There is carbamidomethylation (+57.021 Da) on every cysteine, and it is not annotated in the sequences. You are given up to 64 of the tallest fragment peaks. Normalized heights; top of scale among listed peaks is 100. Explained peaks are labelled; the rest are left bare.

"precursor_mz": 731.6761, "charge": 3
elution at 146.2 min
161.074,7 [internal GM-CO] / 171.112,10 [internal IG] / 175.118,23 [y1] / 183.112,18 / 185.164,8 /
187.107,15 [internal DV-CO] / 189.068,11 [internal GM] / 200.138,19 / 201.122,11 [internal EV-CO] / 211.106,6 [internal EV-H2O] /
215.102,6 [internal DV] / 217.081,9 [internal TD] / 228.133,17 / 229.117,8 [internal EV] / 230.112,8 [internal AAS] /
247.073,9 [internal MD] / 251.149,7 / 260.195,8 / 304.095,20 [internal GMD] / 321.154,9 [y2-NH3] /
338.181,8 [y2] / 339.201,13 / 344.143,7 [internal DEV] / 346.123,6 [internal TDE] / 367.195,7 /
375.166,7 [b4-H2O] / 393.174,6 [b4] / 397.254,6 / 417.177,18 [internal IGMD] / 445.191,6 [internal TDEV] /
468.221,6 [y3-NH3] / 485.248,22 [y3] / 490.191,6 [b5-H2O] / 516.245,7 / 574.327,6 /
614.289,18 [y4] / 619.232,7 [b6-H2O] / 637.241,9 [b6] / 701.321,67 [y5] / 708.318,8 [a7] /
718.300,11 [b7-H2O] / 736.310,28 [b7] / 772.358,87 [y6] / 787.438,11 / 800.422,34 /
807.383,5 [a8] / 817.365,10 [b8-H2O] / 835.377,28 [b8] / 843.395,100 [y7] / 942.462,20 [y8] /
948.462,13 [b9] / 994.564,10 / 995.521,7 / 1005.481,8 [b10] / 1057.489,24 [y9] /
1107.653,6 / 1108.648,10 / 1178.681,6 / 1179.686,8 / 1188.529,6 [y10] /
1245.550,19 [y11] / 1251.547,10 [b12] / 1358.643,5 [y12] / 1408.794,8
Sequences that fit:
1. AGYTDEVVIGMDVAASEFYR - 0.99
PTMs: none
Formula: C97H145N23O33S
Monoisotopic mass: 2192.0096 Da
Precursor error: -1.4 ppm
Bond coverage: 15 of 19
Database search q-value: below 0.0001
Species: Sparus aurata
Residues whose order the peaks leave open: A1-T4, D5-E6

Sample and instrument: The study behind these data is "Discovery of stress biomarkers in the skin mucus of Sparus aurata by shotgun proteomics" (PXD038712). Source species: Sparus aurata. Sample conditions: material: skin mucus; treatment: hypoxia. Peptides were generated by digestion with trypsin. The spectra were recorded on Q Exactive.